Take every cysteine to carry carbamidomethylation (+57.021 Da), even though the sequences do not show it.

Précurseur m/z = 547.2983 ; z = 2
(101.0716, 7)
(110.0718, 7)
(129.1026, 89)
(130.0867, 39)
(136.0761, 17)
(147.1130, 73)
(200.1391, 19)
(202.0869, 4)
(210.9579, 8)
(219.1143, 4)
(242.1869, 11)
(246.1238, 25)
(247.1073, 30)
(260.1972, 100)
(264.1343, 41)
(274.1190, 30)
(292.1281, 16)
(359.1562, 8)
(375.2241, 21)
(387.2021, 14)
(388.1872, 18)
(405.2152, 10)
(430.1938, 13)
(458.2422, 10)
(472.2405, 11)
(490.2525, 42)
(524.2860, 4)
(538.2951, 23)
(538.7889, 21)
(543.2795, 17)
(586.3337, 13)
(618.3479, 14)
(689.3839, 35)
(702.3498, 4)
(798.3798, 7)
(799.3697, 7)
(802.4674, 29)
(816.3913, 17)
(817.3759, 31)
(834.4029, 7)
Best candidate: QYIAKN(deam)DIK 99%
Elemental formula: C49H80N12O16 | Calculated mass: 1092.5815 Da | Share of listed intensity explained: 87% | Backbone bonds with an ion: 7 of 8 | From protein: Pyruvate:ferredoxin oxidoreductase (pfo, Q183B6) | Location: 530-538 | Protein's organism: Clostridioides difficile | Neutral mass: 1092.582 Da | Stretches of unproven order: Q1-Y2
Assignments:
(101.0716, 7) [a_1]
(110.0718, 7) [none]
(129.1026, 89) [y_1-H2O]
(130.0867, 39) [y_1-NH3]
(136.0761, 17) [Imm-Y]
(147.1130, 73) [y_1]
(200.1391, 19) [internal-AK]
(202.0869, 4) [none]
(210.9579, 8) [none]
(219.1143, 4) [none]
(242.1869, 11) [y_2-H2O]
(246.1238, 25) [none]
(247.1073, 30) [none]
(260.1972, 100) [y_2]
(264.1343, 41) [a_2]
(274.1190, 30) [b_2-H2O]
(292.1281, 16) [b_2]
(359.1562, 8) [internal-KN(deam)D]
(375.2241, 21) [y_3]
(387.2021, 14) [b_3-H2O]
(388.1872, 18) [b_3-NH3]
(405.2152, 10) [b_3]
(430.1938, 13) [internal-AKN(deam)D]
(458.2422, 10) [b_4-H2O]
(472.2405, 11) [y_4-H2O]
(490.2525, 42) [y_4]
(524.2860, 4) [none]
(538.2951, 23) [p-H2O^2]
(538.7889, 21) [p-NH3^2]
(543.2795, 17) [none]
(586.3337, 13) [b_5-H2O]
(618.3479, 14) [y_5]
(689.3839, 35) [y_6]
(702.3498, 4) [b_6-NH3]
(798.3798, 7) [none]
(799.3697, 7) [none]
(802.4674, 29) [y_7]
(816.3913, 17) [b_7-H2O]
(817.3759, 31) [b_7-NH3]
(834.4029, 7) [b_7]

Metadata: Biological source: Clostridioides difficile 630. Experimental condition: strain: 630; material: spores; extract: total spore proteins, urea 8 M. Proteins were cut into peptides with trypsin. Acquisition: HCD on Q Exactive HF.